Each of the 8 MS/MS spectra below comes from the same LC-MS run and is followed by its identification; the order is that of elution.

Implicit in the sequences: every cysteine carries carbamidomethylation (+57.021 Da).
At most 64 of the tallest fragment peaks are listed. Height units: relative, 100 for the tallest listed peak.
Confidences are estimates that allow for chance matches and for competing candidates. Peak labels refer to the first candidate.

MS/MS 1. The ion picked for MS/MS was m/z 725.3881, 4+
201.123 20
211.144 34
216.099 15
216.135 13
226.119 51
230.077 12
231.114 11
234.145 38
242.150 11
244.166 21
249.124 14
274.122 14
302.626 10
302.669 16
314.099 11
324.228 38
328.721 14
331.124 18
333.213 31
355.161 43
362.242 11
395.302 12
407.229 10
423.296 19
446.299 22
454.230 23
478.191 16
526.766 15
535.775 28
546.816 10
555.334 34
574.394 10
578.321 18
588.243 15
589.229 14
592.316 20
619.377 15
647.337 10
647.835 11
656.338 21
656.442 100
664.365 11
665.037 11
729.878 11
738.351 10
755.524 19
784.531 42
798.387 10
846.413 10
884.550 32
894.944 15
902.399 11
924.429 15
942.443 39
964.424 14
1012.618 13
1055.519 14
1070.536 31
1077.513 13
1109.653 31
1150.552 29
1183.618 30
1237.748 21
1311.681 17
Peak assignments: y2 +SK = 234.145, y3 +V = 333.213, y4 +I = 446.299, y6 +PI = 656.442, y6(2+) = 328.721, y8 +EV = 884.550, y9 +Q = 1012.618, y10 +P = 1109.653, y10(2+) = 555.334, b12 = 1070.536, b12(2+) = 535.775, b13 +I = 1183.618, b13(2+) = 592.316, b14 +Q = 1311.681, b14(2+) = 656.338, b15(2+) +F = 729.878, b18(2+) +TND = 894.944, y2-H2O = 216.135, y10-NH3(2+) = 546.816, b12-H2O(2+) = 526.766, b14-H2O(2+) = 647.337, b14-NH3(2+) = 647.835, int(PI) = 211.144, int(TN) = 216.099, int(PQ) = 226.119, int(ND) = 230.077, int(FT-H2O) = 231.114, int(IQ) = 242.150, int(FT) = 249.124, int(PII) = 324.228, int(TND) = 331.124, int(PQE) = 355.161, int(VPII) = 423.296, int(PQEV) = 454.230, int(FTND) = 478.191, int(PQEVPI) = 664.365
Possible peptides:
* KLGHFATGGGSGIQFTNDPQEVPIIVSK via the M+1 peak - 0.90
PTMs: none
Protein match: Succinyl-CoA synthetase beta chain (EmuJ_000818100, A0A068Y734)
Order not shown by the fragments: K1-G12, T16-D18, E21-V22, P23-I24, S27-K28

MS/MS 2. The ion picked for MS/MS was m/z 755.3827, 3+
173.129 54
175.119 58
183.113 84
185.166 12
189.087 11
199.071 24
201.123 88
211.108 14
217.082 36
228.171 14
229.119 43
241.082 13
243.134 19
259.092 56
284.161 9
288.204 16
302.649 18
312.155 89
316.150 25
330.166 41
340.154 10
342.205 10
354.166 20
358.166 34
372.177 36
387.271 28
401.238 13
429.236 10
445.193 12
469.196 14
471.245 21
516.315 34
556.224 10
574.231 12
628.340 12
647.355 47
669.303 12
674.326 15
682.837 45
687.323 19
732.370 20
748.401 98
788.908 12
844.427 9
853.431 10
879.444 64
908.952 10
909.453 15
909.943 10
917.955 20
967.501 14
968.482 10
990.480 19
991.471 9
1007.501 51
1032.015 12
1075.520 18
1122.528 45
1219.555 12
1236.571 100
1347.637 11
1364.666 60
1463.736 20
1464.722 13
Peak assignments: y1 +R = 175.119, y2 +I = 288.204, y3 +V = 387.271, y4 +E = 516.315, y5 +M = 647.355, y6 +T = 748.401, y7 +M = 879.444, y8 +Q = 1007.501, y9 +D = 1122.528, y10 +N = 1236.571, y11 +K = 1364.666, y11(2+) = 682.837, y12 +V = 1463.736, y12(2+) = 732.370, y13(2+) +L = 788.908, y14(2+) +E = 853.431, y15(2+) +E = 917.955, y17(2+) +EV = 1032.015, y18(2+) +S = 1075.520, b2 +LS = 201.123, b3 +E = 330.166, b4 +V = 429.236, b6 +EE = 687.323, y8-NH3 = 990.480, y10-NH3 = 1219.555, y11-NH3 = 1347.637, y11-NH3(2+) = 674.326, y14-H2O(2+) = 844.427, y15-H2O(2+) = 908.952, b2-H2O = 183.113, b3-H2O = 312.155, b6-H2O = 669.303, a2 = 173.129, a4 = 401.238, int(SE-CO) = 189.087, int(SE-H2O) = 199.071, int(EV-H2O) = 211.108, int(SE) = 217.082, int(VK) = 228.171, int(EV) = 229.119, int(EE-H2O) = 241.082, int(EL) = 243.134, int(EE) = 259.092, int(SEV) = 316.150, int(ELV) = 342.205, int(EEL-H2O) = 354.166, int(EEL) = 372.177, int(SEVE) = 445.193, int(VEEL) = 471.245, y15-H2O(2+)+i = 909.453
Possible peptides:
* LSEVEELVKNDQMTMEVIR via the M+1 peak - 0.99
PTMs: none
Protein match: UTP--glucose-1-phosphate uridylyltransferase (EmuJ_000843500, A0A068Y7S5)
Order not shown by the fragments: none

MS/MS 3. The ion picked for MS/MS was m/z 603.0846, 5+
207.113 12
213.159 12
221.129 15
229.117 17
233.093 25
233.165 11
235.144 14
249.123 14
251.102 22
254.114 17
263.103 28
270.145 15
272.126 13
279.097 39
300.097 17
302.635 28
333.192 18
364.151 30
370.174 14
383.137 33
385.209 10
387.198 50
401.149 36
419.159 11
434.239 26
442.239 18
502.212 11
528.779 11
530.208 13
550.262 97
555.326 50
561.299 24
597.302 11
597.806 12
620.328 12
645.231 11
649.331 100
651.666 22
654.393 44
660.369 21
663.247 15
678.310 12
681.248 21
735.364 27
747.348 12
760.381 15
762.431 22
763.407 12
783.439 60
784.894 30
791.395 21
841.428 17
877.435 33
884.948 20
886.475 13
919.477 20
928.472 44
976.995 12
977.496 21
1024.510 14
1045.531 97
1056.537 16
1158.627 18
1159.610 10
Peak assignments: y2 +WK = 333.192, y3 +T = 434.239, y5 +ED = 678.310, y6 +L = 791.395, y7 +K = 919.477, y8 +H = 1056.537, y8(2+) = 528.779, y9(2+) +H = 597.302, y11(2+) +FE = 735.364, y12(2+) +V = 784.894, y13(2+) +L = 841.428, y13(3+) = 561.299, y14(2+) +S = 884.948, y15(2+) +S = 928.472, y16(2+) +P = 976.995, y16(3+) = 651.666, b4 = 419.159, b6 +FD = 681.248, y6-H2O(2+) = 387.198, b3-H2O = 300.097, b4-H2O = 401.149, b6-H2O = 663.247, int(PSS-H2O) = 254.114, int(PSS) = 272.126, int(TFD) = 364.151, int(PSSL) = 385.209, y9(2+)+i = 597.806, y16(2+)+i = 977.496
Possible peptides:
* EGMTFDVYDPSSLVFEHHKLEDTWK via the M+1 peak - 0.99
PTMs: none
Protein match: Aldo keto reductase (EmuJ_000156200, A0A087W016)
Order not shown by the fragments: E1-T4, F5-D6, V7-D9, F15-E16, E21-D22, W24-K25

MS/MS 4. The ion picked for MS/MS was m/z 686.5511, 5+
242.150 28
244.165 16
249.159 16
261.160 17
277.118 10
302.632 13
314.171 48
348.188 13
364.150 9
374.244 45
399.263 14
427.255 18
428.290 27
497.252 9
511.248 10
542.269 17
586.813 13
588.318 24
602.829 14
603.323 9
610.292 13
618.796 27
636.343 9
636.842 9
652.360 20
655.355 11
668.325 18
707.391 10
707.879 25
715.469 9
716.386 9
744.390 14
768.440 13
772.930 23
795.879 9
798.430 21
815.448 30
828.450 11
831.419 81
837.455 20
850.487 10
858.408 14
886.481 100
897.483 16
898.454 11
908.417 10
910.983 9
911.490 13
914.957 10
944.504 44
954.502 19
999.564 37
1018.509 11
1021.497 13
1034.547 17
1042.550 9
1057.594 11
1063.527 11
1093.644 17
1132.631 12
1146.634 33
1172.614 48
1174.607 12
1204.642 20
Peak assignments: y4 = 348.188, y6 +GH = 542.269, y7 +L = 655.355, y8 +L = 768.440, y9 +E = 897.483, y10 +H = 1034.547, y12 +GL = 1204.642, y12(2+) = 602.829, y13(2+) +V = 652.360, y14(2+) +Q = 716.386, y15(2+) +I = 772.930, y16(2+) +E = 837.455, y17(2+) +F = 910.983, y18(2+) +S = 954.502, b7 = 908.417, b8 +I = 1021.497, b8(2+) = 511.248, b10(2+) +TN = 618.796, b11(2+) +V = 668.325, y14-H2O(2+) = 707.391, y14-NH3(2+) = 707.879, y16-H2O(2+) = 828.450, b4-H2O = 497.252, b10-NH3(2+) = 610.292, b14-NH3(2+) = 795.879, int(SFE) = 364.150, y17(2+)+i = 911.490
Possible peptides:
* DKDRETYITNVGQSFEIQVGLHELLGHGSGK via the M+1 peak - 0.98
PTMs: none
Protein match: Dipeptidyl peptidase 3 (EmuJ_001028100, A0A068YK72)
Order not shown by the fragments: D1-Y7, T9-N10, G12-Q13, G20-L21, G26-H27, G28-K31

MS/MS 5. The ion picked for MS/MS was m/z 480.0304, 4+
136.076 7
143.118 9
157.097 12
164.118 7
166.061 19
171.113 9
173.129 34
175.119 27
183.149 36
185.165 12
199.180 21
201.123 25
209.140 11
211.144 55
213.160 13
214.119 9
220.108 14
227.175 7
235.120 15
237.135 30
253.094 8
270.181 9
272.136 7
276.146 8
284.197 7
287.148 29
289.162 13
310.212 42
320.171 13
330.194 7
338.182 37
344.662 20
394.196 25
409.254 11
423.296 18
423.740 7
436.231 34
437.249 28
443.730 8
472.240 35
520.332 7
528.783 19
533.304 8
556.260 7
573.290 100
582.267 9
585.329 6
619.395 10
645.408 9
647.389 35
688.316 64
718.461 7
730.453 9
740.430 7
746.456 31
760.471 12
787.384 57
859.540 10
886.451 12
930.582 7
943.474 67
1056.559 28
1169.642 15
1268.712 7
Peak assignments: y1 +R = 175.119, y2 +N = 289.162, y3 +F = 436.231, y4 +H = 573.290, y4(2+) = 287.148, y5 +D = 688.316, y5(2+) = 344.662, y6 +V = 787.384, y6(2+) = 394.196, y7 +V = 886.451, y7(2+) = 443.730, y8 +G = 943.474, y8(2+) = 472.240, y9 +L = 1056.559, y9(2+) = 528.783, y10 +L = 1169.642, y10(2+) = 585.329, y11 +V = 1268.712, b2 +VT = 201.123, b4 +VH = 437.249, b6 +PL = 647.389, b7 +V = 746.456, b8 +L = 859.540, y2-NH3 = 272.136, y4-NH3 = 556.260, a2 = 173.129, a4 = 409.254, a6 = 619.395, a7 = 718.461, int(LG-CO) = 143.118, int(GV) = 157.097, int(LG) = 171.113, int(PL-CO) = 183.149, int(LV-CO) = 185.165, int(LL-CO) = 199.180, int(VH-CO) = 209.140, int(PL) = 211.144, int(LV) = 213.160, int(LL) = 227.175, int(HP) = 235.120, int(VH) = 237.135, int(DH) = 253.094, int(LGV) = 270.181, int(LLG) = 284.197, int(PLV) = 310.212, int(TVH-H2O) = 320.171, int(TVH) = 338.182, int(PLVL) = 423.296
Possible peptides:
* VTVHPLVLLGVVDHFNR via the M+2 peak - 0.98
PTMs: none
Protein match: 26S proteasome non ATPase regulatory subunit 7 (EmuJ_000687300, A0A068Y4B6)
Order not shown by the fragments: V1-T2, V3-H4, P5-L6

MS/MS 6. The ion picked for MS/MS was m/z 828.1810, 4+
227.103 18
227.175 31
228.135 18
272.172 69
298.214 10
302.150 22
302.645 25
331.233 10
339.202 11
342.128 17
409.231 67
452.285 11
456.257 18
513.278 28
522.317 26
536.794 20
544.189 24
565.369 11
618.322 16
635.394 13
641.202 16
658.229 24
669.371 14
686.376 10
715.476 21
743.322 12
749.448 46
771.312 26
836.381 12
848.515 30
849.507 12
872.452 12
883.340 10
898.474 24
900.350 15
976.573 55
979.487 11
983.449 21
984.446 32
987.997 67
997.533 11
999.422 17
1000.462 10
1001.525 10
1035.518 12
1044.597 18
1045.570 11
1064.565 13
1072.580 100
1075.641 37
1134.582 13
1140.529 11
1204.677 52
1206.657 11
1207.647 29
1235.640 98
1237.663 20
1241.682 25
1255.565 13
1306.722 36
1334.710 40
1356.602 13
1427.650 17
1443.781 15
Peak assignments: y2 +PR = 272.172, y3 +H = 409.231, y4 +I = 522.317, y5 +L = 635.394, y6 +N = 749.448, y7 +V = 848.515, y8 +Q = 976.573, y9 +V = 1075.641, y10 +E = 1204.677, y17(2+) = 987.997, b6 = 686.376, b9 +PFA = 1001.525, b10 +A = 1072.580, b10(2+) = 536.794, b11 +Y = 1235.640, b11(2+) = 618.322, b12 +V = 1334.710, y17-NH3(2+) = 979.487, a11 = 1207.647, a12 = 1306.722, int(PE) = 227.103, int(LI) = 227.175, int(NI) = 228.135, int(PED) = 342.128, int(PEDSD) = 544.189, int(PEDSDN) = 658.229
Possible peptides:
* SLSLERPFAAYVPEDSDNIEVQVNLIHPR via the M+1 peak - 0.99
PTMs: none
Protein match: Enhancer of mRNA decapping protein 4 (A0A068Y1V6)
Order not shown by the fragments: S1-R6, P7-A9, P13-I19, P28-R29

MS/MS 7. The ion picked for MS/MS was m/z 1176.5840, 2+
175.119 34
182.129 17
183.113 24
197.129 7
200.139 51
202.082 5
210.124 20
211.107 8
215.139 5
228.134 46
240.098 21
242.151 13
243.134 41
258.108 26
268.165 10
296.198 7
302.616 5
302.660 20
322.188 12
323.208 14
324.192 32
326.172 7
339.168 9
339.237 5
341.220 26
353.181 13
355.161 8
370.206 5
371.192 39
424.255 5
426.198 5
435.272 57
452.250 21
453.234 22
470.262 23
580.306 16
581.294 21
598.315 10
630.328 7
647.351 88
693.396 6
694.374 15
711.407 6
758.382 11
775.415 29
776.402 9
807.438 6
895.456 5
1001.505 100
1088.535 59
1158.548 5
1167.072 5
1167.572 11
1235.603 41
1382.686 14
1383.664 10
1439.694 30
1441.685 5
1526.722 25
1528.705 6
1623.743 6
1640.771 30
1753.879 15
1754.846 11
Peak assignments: y1 +R = 175.119, y2 +F = 322.188, y3 +L = 435.272, y5 +PD = 647.351, y6 +Q = 775.415, y8 +PE = 1001.505, y9 +S = 1088.535, y10 +F = 1235.603, y11 +F = 1382.686, y12 +G = 1439.694, y13 +S = 1526.722, y14 +N = 1640.771, y15 +L = 1753.879, b2 +QV = 228.134, b3 +L = 341.220, b4 +E = 470.262, b5 +Q = 598.315, b6 +L = 711.407, y5-NH3 = 630.328, y6-NH3 = 758.382, y14-NH3 = 1623.743, b2-H2O = 210.124, b2-NH3 = 211.107, b3-H2O = 323.208, b3-NH3 = 324.192, b4-H2O = 452.250, b4-NH3 = 453.234, b5-H2O = 580.306, b5-NH3 = 581.294, b6-H2O = 693.396, b6-NH3 = 694.374, b7-H2O = 807.438, b8-NH3 = 895.456, a2 = 200.139, p-H2O(2+) = 1167.072, p-NH3(2+) = 1167.572, int(NS) = 202.082, int(LE-CO) = 215.139, int(EQ-H2O) = 240.098, int(QL) = 242.151, int(LE) = 243.134, int(EQ) = 258.108, int(PDL) = 326.172, int(LEQ-H2O) = 353.181, int(PEQ) = 355.161, int(LEQ) = 371.192
Possible peptides:
* QVLEQLNSGFFSPEQPDLFR via the M+1 peak - 0.99
PTMs: none
Protein match: Alpha-1,4 glucan phosphorylase (EmuJ_000501600, A0A068Y3L6)
Order not shown by the fragments: Q1-V2, P13-E14, P16-D17

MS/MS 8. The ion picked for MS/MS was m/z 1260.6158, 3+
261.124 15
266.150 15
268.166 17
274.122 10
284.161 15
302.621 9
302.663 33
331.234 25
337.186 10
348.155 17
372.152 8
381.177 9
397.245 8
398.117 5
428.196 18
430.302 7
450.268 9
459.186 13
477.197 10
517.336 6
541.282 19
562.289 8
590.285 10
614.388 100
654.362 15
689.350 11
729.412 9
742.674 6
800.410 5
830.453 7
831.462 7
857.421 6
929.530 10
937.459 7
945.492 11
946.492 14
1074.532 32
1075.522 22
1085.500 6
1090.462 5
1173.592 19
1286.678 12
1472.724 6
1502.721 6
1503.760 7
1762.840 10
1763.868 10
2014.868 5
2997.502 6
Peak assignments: y3 +LAK = 331.234, y4 +V = 430.302, y5 +S = 517.336, y6 +P = 614.388, y7 +D = 729.412, y8 +T = 830.453, y9 +D = 945.492, y10 +E = 1074.532, y11 +V = 1173.592, y12 +L = 1286.678, y16 = 1762.840, b8 = 929.530, b13 = 1472.724, y17-NH3(2+) = 937.459, int(PSV-H2O) = 266.150, int(PGI) = 268.166, int(PSV) = 284.161, int(PYS) = 348.155, int(NEQ) = 372.152, int(PSVL) = 397.245, int(PGIC) = 428.196, int(PYSE) = 477.197, int(PGICI) = 541.282, int(PYSEL) = 590.285, int(PGICII) = 654.362, int(PYSELV) = 689.350, y8+i = 831.462, y9+i = 946.492
Possible peptides:
* KFPGICIIGEEDLGNNEQPYSELVEDTDPSVLAK via the M+3 peak - 0.85
PTMs: only the fixed ones
Protein match: 3'(2'),5'-bisphosphate nucleotidase 1 (A0A068Y375)
Order not shown by the fragments: K1-I8, G9-L13, G14-Q18, P19-E22, L32-K34

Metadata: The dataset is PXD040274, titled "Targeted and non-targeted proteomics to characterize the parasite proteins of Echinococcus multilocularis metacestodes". The biological material was derived from Echinococcus multilocularis. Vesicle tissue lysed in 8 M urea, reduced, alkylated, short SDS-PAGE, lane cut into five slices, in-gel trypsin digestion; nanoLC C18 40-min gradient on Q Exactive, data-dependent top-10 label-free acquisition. The sample: material: metacestode vesicle tissue; method: nanoLC C18, Q Exactive, data-dependent label-free. Protein digestion was performed with trypsin. Fragmentation used: HCD.